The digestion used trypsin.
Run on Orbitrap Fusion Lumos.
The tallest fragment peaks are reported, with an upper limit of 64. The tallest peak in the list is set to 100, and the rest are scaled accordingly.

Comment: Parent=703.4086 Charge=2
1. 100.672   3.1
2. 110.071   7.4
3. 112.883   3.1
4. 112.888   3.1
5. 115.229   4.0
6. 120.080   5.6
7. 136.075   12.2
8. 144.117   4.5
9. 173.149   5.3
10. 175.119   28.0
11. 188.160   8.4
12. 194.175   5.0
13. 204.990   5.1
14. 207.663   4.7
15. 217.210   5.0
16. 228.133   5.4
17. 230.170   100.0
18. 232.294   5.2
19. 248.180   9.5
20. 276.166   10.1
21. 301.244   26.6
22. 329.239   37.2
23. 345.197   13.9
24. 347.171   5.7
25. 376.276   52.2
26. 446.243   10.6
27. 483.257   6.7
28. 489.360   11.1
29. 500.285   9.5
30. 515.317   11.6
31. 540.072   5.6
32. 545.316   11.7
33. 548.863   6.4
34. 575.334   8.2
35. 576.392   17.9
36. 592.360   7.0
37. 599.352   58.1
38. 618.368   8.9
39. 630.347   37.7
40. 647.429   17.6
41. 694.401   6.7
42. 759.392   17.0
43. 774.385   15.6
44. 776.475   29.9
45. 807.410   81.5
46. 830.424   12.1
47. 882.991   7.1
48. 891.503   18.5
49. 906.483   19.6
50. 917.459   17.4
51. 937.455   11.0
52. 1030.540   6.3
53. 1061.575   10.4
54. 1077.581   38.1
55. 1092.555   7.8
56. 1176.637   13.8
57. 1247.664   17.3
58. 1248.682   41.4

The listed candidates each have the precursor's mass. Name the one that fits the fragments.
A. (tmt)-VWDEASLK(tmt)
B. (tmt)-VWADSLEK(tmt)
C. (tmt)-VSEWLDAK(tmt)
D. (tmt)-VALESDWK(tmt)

A. b and y ions matched to peaks: 14 for A, 6 for B, 5 for C and 4 for D.

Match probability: 99%
Peak annotations: 230.170 -> tag ion | 376.276 -> y1 | 1077.581 -> y7 | 630.347 -> b3 | 329.239 -> b1 | 776.475 -> y5 | 301.244 -> a1 | 891.503 -> y6 | 576.392 -> y3 | 647.429 -> y4 | 917.459 -> b6 | 759.392 -> b4 | 830.424 -> b5 | 515.317 -> b2 | 489.360 -> y2 | 694.401 -> prec-H2O²⁺ | 1030.540 -> b7
Another precursor seems to contribute: (tmt)-DTVFDVPVER, 2+, precursor 703.38. Ions: 175.119 -> y1 | 446.243 -> b2 | 500.285 -> y4 | 545.316 -> b3 | 599.352 -> y5 | 807.410 -> b5 | 906.483 -> b6